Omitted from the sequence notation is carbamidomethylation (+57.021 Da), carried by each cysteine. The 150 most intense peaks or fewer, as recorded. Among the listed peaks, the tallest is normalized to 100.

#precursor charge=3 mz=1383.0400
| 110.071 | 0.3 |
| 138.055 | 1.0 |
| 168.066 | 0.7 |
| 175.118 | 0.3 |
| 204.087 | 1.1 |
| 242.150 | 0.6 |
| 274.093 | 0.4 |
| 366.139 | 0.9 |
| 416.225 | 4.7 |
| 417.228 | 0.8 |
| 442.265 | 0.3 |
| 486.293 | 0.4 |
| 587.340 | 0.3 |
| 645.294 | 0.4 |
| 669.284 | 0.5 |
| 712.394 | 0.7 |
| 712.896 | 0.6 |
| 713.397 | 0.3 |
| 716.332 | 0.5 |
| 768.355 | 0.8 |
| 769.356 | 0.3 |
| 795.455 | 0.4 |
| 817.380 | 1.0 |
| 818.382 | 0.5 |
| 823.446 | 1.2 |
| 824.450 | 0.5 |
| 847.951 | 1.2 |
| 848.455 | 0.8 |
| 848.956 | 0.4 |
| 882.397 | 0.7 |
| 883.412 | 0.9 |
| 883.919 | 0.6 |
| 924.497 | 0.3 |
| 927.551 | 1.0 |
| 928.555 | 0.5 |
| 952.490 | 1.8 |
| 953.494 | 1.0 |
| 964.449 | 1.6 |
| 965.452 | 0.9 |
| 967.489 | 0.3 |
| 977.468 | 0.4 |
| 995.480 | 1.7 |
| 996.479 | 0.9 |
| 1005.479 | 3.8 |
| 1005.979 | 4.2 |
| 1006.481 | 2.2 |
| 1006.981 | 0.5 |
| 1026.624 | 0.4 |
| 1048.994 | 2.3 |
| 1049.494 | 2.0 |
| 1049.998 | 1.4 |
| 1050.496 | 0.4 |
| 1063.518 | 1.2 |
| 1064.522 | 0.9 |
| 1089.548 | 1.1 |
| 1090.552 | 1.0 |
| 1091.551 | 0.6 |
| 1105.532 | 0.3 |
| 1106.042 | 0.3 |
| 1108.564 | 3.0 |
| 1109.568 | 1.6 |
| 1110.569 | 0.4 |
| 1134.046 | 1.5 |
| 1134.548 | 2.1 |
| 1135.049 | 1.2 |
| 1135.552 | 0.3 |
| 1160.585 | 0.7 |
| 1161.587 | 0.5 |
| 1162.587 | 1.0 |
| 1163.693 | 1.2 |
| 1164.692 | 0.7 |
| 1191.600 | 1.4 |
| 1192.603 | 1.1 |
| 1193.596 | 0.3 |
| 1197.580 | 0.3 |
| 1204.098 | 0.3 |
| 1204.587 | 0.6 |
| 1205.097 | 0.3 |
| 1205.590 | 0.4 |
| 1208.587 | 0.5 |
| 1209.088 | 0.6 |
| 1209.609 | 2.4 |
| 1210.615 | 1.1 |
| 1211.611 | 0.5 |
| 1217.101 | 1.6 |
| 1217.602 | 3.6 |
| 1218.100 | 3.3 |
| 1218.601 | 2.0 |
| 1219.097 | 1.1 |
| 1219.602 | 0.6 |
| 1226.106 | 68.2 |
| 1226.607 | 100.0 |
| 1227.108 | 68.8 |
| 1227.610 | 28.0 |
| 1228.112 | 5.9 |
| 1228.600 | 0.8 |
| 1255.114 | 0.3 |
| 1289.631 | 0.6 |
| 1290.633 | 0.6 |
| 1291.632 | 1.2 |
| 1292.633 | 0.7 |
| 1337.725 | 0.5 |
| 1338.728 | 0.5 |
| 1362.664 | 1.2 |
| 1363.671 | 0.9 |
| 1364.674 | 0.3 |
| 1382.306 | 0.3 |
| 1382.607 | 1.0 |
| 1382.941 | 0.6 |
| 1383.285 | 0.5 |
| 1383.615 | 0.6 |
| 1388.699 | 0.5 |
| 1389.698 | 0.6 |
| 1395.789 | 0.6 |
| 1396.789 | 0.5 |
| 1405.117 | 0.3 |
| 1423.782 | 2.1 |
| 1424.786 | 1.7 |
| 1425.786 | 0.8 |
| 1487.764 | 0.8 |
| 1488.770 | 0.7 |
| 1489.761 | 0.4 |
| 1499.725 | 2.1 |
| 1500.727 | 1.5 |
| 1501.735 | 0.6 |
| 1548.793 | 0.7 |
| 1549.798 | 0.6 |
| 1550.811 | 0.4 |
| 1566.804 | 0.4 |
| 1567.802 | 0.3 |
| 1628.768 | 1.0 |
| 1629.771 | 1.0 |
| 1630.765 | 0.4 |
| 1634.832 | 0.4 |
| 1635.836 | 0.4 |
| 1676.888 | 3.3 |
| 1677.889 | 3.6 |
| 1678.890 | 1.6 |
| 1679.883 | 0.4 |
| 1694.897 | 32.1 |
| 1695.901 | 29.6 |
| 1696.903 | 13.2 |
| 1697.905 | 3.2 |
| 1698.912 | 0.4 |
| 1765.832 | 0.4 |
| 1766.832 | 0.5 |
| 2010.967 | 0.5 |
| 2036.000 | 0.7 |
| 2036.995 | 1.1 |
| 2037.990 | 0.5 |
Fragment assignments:
* 110.071 = H immonium
* 175.118 = y1
* 242.150 = internal ALG
* 416.225 = y4
* 417.228 = y4 iso1
* 645.294 = y6
* 716.332 = y7
* 817.380 = y8
* 818.382 = y8 iso1
* 883.412 = y16++
* 883.919 = y16++ iso1
* 964.449 = y9
* 965.452 = y9 iso1
* 1005.479 = y18++
* 1005.979 = y18++ iso1
* 1006.481 = y18++ iso2
* 1006.981 = y18++ iso3
* 1048.994 = y19++
* 1049.494 = y19++ iso1
* 1049.998 = y19++ iso2
* 1050.496 = y19++ iso3
* 1063.518 = y10
* 1064.522 = y10 iso1
* 1105.532 = y20++
* 1106.042 = y20++ iso1
* 1134.046 = y21++
* 1134.548 = y21++ iso1
* 1135.049 = y21++ iso2
* 1135.552 = y21++ iso3
* 1162.587 = y11
* 1217.101 = y23-H2O++
* 1217.602 = y23-NH3++
* 1218.100 = y23-NH3++ iso1
* 1218.601 = y23-NH3++ iso2
* 1219.097 = y23-NH3++ iso3
* 1226.106 = y23++
* 1226.607 = y23++ iso1
* 1227.108 = y23++ iso2
* 1227.610 = y23++ iso3
* 1291.632 = y12
* 1292.633 = y12 iso1
* 1362.664 = y13
* 1363.671 = y13 iso1
* 1364.674 = y13 iso2
* 1499.725 = y14
* 1500.727 = y14 iso1
* 1501.735 = y14 iso2
* 1628.768 = y15
* 1629.771 = y15 iso1
* 1630.765 = y15 iso2
* 1765.832 = y16
* 1766.832 = y16 iso1
Proposed sequence: [Acetyl]-IYKVEIDTKSYWKALGISPFHEHAEVVFTANDSGPR
Assignment confidence: 90%
Lower-ranked matches: nothing close
Mods: acetylation on the N-terminus | Molecular formula: C191H284N48O56 | Monoisotopic mass: 4146.0851 Da | Matched intensity: 67% | Protein: Transthyretin (TTR, P02766) | Organism: Homo sapiens | Precursor neutral mass: 4146.098 Da

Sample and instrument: The sample material stems from Homo sapiens. Conditions of this sample: material: blood plasma. Fragmentation was done with HCD.